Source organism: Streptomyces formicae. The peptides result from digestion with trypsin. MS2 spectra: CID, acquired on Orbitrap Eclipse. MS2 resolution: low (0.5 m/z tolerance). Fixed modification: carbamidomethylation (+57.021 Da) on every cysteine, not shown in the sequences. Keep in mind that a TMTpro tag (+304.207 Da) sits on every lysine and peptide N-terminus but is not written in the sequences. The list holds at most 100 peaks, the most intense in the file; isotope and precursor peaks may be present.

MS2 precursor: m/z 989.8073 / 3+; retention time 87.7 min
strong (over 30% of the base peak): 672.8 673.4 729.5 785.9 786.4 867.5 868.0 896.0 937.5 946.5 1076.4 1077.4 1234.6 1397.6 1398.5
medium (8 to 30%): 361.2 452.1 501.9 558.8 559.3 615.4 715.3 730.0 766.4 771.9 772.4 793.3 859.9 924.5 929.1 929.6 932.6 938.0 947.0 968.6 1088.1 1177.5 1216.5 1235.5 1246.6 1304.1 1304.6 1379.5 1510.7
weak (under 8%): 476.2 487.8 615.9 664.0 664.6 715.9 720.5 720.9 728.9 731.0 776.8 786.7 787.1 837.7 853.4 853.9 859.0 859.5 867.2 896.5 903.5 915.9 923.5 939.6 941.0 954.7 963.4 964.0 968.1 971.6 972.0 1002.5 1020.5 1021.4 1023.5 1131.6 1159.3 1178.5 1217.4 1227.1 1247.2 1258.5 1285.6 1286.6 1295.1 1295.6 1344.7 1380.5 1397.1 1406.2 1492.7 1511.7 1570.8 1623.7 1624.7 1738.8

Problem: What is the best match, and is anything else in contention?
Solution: AAGFDHVNLDLIYGTPGESDDDWR [99%]

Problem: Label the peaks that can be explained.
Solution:
361.2: y(2) +WR
476.2: y(3) +D
793.3: y(6) +SDD
1076.4: y(9) +PGE
1177.5: y(10) +T
1234.6: y(11) +G
1397.6: y(12) +Y
1510.7: y(13) +I
1623.7: y(14) +L
1738.8: y(15) +D
766.4: b(5)
903.5: b(6) +H
452.1: b(6)(2+)
1002.5: b(7) +V
501.9: b(7)(2+)
558.8: b(8)(2+) +N
615.4: b(9)(2+) +L
1344.7: b(10) +D
672.8: b(10)(2+)
729.5: b(11)(2+) +L
1570.8: b(12) +I
785.9: b(12)(2+)
867.5: b(13)(2+) +Y
896.0: b(14)(2+) +G
946.5: b(15)(2+) +T
1023.5: b(17)(2+) +PG
1088.1: b(18)(2+) +E
1131.6: b(19)(2+) +S
1246.6: b(21)(2+) +DD
1304.1: b(22)(2+) +D
1397.1: b(23)(2+) +W
1216.5: y(11)-18
1379.5: y(12)-18
937.5: b(15)-18(2+)
1295.1: b(22)-18(2+)
1077.4: y(9) iso1
1178.5: y(10) iso1
1217.4: y(11)-18 iso1
1235.5: y(11) iso1
1380.5: y(12)-18 iso1
1398.5: y(12) iso1
1511.7: y(13) iso1
1624.7: y(14) iso1

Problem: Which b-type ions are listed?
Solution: b5, b6, b7, b8, b9, b10, b11, b12, b13, b14, b15, b17, b18, b19, b21, b22 and b23.

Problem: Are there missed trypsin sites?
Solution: No missed sites.